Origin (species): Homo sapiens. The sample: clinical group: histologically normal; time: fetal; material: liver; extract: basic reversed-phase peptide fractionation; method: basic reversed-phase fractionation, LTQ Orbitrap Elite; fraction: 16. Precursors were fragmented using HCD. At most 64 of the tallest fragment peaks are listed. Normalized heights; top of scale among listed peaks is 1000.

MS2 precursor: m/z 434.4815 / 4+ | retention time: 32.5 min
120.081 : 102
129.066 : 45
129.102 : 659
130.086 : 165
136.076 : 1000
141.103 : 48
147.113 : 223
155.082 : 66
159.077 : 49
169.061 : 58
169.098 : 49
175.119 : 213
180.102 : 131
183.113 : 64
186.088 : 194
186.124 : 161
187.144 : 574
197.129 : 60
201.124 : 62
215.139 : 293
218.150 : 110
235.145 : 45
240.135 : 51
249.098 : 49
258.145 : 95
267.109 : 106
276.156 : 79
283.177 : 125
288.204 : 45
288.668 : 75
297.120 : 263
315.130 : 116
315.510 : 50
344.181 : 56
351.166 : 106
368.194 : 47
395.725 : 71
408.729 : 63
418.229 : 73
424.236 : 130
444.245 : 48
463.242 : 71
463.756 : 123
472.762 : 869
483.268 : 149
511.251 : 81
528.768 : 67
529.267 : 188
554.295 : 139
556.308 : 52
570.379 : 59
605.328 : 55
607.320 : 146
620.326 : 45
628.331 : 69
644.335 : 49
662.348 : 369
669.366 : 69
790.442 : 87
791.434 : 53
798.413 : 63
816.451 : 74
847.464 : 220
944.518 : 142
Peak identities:
147.113 → y1 +K
276.156 → y2 +E
605.328 → y6
662.348 → y7 +G
790.442 → y8 +K
395.725 → y8 2+
847.464 → y9 +G
424.236 → y9 2+
944.518 → y10 +P
472.762 → y10 2+
315.510 → y10 3+
554.295 → y11 2+ +Y
215.139 → b2 +TL
344.181 → b3 +E
529.267 → b5 +GQ
628.331 → b6 +V
129.102 → y1-H2O
130.086 → y1-NH3
258.145 → y2-H2O
644.335 → y7-H2O
463.756 → y10-H2O 2+
197.129 → b2-H2O
511.251 → b5-H2O
528.768 → b10-NH3 2+
187.144 → a2
155.082 → int PG
186.088 → int GQ
186.124 → int GK
283.177 → int PGK
297.120 → int EGQ-H2O
315.130 → int EGQ
136.076 → imm Y
Sequences that fit:
* TLEGQVYPGKGGGSKEK (confidence 99%)
Calculated mass: 1733.8948 Da | Bonds covered: 11 of 16 | Protein's organism: Homo sapiens | Precursor neutral mass: 1733.897 Da | Residues the ladder does not order: T1-L2, G4-Q5, G12-K15